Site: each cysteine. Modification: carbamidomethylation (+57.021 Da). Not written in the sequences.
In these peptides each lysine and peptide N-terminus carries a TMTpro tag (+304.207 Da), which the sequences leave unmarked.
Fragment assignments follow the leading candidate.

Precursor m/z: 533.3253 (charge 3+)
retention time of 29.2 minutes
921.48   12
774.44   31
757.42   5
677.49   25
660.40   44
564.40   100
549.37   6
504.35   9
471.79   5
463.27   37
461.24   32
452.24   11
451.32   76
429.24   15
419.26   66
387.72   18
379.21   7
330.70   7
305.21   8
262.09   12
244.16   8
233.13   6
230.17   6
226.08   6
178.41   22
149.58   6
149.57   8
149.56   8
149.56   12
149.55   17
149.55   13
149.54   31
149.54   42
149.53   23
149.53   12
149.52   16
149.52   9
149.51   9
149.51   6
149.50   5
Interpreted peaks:
m/z 451.32: y1
m/z 564.40: y2
m/z 677.49: y3
m/z 419.26: b1
m/z 660.40: b3
m/z 774.44: b4
m/z 921.48: b5
m/z 757.42: b4-17
m/z 504.35: a2
m/z 262.09: internal NM[Oxidation]
m/z 305.21: tag ion
Leading candidate: NIQNM[Oxidation]ILK
Confidence: very strong, 99%
Modified residues: oxidation on M5; Formula: C58[13C]14H126N14[15N]4O19S; Monoisotopic mass: 1596.9518 Da; Error: +1.4 ppm; Share of listed intensity explained: 49%; Bond coverage: 6 of 7; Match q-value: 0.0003; Measured neutral mass: 1596.954 Da

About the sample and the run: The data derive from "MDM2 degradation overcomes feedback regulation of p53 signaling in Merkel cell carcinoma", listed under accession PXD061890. Organism: Homo sapiens. Digestion was done with trypsin. MS2 spectra: HCD, acquired on Orbitrap Fusion Lumos.